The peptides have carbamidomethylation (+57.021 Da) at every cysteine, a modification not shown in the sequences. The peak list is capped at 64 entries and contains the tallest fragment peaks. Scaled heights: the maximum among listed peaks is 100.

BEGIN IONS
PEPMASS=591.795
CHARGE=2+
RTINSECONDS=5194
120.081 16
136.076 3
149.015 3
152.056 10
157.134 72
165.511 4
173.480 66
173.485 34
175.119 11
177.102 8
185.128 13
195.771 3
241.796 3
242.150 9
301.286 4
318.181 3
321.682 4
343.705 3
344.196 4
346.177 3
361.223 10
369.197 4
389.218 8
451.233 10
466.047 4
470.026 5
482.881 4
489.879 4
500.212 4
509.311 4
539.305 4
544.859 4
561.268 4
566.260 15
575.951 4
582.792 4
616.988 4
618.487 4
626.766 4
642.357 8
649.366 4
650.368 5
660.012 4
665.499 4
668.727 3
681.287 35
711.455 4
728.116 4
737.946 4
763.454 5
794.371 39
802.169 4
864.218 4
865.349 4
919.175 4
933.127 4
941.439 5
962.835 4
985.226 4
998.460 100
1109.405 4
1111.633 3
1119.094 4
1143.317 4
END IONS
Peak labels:
- y(1) +R, 175.119
- y(3) +M[Dioxidation]I, 451.233
- y(4) +D, 566.260
- y(5) +D, 681.287
- y(6) +I, 794.371
- y(7) +F, 941.439
- y(8) +G, 998.460
- b(2) +AI, 185.128
- b(3) +G, 242.150
- b(4) +F, 389.218
- a(2), 157.134
- a(4), 361.223
- parent-H2O++, 582.792
- int. IGF, 318.181
- immonium F, 120.081
Leading candidate: AIGFIDDM[Dioxidation]IR (90%)
Mods: dioxidation on M8
Explained intensity: 55%
Bonds covered: 7 of 9
Protein: Uncharacterized protein (CHLRE_06g294950v5, A0A2K3DQI2)
Protein positions: 307-316
Neutral mass: 1181.575 Da

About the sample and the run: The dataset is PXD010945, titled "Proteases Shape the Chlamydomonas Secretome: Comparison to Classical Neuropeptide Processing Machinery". The origin of the sample is Chlamydomonas reinhardtii. Conditions of this sample: material: soluble secretome of mating gametes; extract: SDS-PAGE gel slice, tryptic digest. Proteins were proteolysed with trypsin. Data were collected with HCD fragmentation on Orbitrap Fusion.